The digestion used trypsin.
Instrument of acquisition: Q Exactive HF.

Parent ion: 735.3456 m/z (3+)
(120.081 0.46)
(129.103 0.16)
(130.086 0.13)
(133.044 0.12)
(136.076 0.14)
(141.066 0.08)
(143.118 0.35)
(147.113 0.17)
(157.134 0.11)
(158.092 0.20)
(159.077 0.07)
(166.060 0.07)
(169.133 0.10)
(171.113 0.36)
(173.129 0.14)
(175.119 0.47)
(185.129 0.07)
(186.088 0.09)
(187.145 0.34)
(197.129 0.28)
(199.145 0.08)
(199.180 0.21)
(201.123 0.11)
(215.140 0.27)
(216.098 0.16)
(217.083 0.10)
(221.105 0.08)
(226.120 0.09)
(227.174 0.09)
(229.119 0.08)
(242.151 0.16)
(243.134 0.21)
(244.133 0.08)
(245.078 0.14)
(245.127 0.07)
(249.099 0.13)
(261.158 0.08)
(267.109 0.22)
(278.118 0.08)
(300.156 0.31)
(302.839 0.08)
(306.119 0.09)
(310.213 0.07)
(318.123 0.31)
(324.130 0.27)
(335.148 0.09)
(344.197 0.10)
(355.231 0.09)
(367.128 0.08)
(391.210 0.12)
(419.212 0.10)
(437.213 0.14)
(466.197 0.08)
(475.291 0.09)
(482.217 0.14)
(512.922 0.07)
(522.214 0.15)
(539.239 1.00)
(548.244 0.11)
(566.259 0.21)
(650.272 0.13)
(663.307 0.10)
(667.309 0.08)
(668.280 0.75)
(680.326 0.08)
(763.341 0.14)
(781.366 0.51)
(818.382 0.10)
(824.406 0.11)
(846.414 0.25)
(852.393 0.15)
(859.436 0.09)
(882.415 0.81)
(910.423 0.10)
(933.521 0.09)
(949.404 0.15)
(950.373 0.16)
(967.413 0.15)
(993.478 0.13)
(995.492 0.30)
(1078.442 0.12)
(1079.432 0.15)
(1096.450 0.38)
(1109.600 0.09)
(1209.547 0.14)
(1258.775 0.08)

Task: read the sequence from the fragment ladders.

The 3+ precursor at m/z 735.3456 corresponds to a neutral mass of 2203.015 Da.

We read the y series from the C-terminus, starting from water plus a proton (19.018):
y1 175.119: +156.101 = R
y2 335.148: +160.029 = C(+57.02)
y3 482.217: +147.069 = F
y4 539.239: +57.022 = G
y5 668.280: +129.041 = E
y6 781.366: +113.086 = L/I
y7 882.415: +101.049 = T
y8 995.492: +113.077 = L/I
Going from the last y ion to the whole peptide (MH+): 1208.53 = an unassigned stretch

b series, N-terminal end first, starting from the mass of a proton (1.007):
b2 267.109: +266.102 = a gap, perhaps E + H
b3 324.130: +57.021 = G
b4 437.213: +113.083 = L/I
b5 566.259: +129.046 = E
b6 667.309: +101.050 = T
b8 852.393: +185.084 = a gap, perhaps A + N, or G + Q
b9 967.413: +115.020 = D
b10 1096.450: +129.037 = E
b11 1209.547: +113.097 = L/I

From these steps alone: (266.102 Da)GLET(185.084 Da)DELLTLEGFC[+57.0215]R. Leu and Ile weigh the same, so both are written L.

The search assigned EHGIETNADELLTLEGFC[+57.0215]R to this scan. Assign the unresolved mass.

266.102: EH, 266.102 by calculation
185.084: NA, 185.080 by calculation
The peptide's calculated mass is 2203.022 Da.

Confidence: 99%
Marked peaks:
539.239	y4
882.415	y7
668.280	y5
781.366	y6
175.119	y1
120.081	imm F
1096.450	b10
171.113	int(GI)
143.118	int(GI-CO)
187.145	int(LT-CO)
318.123	y2-NH3
300.156	int(GIE)
995.492	y8
197.129	int(LT-H2O)
324.130	b3
215.140	int(LT)
267.109	b2
243.134	int(IE)
566.259	b5
199.180	int(LL-CO)
158.092	y1-NH3
950.373	b9-NH3
216.098	int(TN)
949.404	b9-H2O
852.393	b8
522.214	y4-NH3
967.413	b9
1079.432	b10-NH3
437.213	b4
1209.547	b11
245.078	int(DE)
763.341	b7-H2O
482.217	y3
650.272	y5-H2O
249.099	b2-H2O
1078.442	b10-H2O
133.044	imm C(cam)
548.244	b5-H2O
824.406	b15-H2O++
419.212	b4-H2O
217.083	int(DE-CO)
335.148	y2
186.088	int(NA)
227.174	int(LL)
306.119	b3-H2O
667.309	b6